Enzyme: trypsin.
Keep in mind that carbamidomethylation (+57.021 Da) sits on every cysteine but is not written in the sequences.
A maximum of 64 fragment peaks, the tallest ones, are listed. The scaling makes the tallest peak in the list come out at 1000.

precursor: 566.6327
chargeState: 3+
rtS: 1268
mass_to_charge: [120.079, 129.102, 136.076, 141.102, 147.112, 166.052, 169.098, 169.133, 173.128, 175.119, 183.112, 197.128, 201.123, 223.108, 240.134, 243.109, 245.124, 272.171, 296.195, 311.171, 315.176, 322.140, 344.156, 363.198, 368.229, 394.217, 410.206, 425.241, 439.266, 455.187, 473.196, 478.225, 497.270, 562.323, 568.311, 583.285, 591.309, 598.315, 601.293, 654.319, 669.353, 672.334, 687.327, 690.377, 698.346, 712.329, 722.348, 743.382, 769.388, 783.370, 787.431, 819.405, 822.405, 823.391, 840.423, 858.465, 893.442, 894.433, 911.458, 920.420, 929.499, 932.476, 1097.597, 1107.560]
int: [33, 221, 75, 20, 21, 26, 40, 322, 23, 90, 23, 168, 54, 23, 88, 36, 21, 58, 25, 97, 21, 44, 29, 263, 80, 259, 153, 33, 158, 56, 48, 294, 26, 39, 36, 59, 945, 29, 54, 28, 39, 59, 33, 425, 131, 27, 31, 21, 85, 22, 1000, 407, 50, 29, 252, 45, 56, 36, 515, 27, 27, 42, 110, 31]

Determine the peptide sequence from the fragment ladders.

Charge 3+ and m/z 566.6327 put the neutral mass of the precursor at 1696.876 Da.

We read the y series from the C-terminus, starting from water plus a proton (19.018):
y1 175.119: +156.101 = R
y3 363.198: +188.079 = possibly G + M, or S + T (order not shown)
y4 478.225: +115.027 = D
y5 591.309: +113.084 = L/I
y6 690.377: +99.068 = V
y7 787.431: +97.054 = P
y8 858.465: +71.034 = A
y9 929.499: +71.034 = A
y11 1097.597: +168.098 = possibly A + P (order not shown)
Gap between the last y ion and the whole peptide (MH+): 600.29 = a gap, left open

From a start of one proton (1.007), the b ions read from the N-terminal end:
b 243.109: +242.102 = possibly N + Q (order not shown)
b 344.156: +101.047 = T
b 473.196: +129.040 = E
b 601.293: +128.097 = K
b 698.346: +97.053 = P
b 769.388: +71.042 = A
b 840.423: +71.035 = A
b 911.458: +71.035 = A

These singly charged ions give only part of the sequence: {242.102}TEKPAAAPVLD{188.079}R. Each L may be isoleucine.

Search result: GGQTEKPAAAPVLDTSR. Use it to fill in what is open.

GGQ accounts for the 242.102 gap (calc. 242.102).
TS accounts for the 188.079 gap (calc. 188.080).
The peptide's calculated mass is 1696.874 Da.

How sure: 99%
Ions assigned:
y7 787.431
y5 591.309
b10 911.458
y6 690.377
internal PV-CO 169.133
y4 478.225
y3 363.198
y7²⁺ 394.217
b9 840.423
internal PV 197.128
b7 698.346
y11 1097.597
internal PAAA 311.171
y1 175.119
internal PAA 240.134
b8 769.388
internal KPAA 368.229
b6-H2O 583.285
b5-H2O 455.187
b10-H2O 893.442
b6 601.293
b9-H2O 822.405
b5 473.196
y8 858.465
internal PA 169.098
y13-NH3²⁺ 669.353
b3 243.109
b10-NH3 894.433
internal PVLD 425.241
b4 344.156
b9-NH3 823.391
y9 929.499
y2-NH3 245.124
internal PA-CO 141.102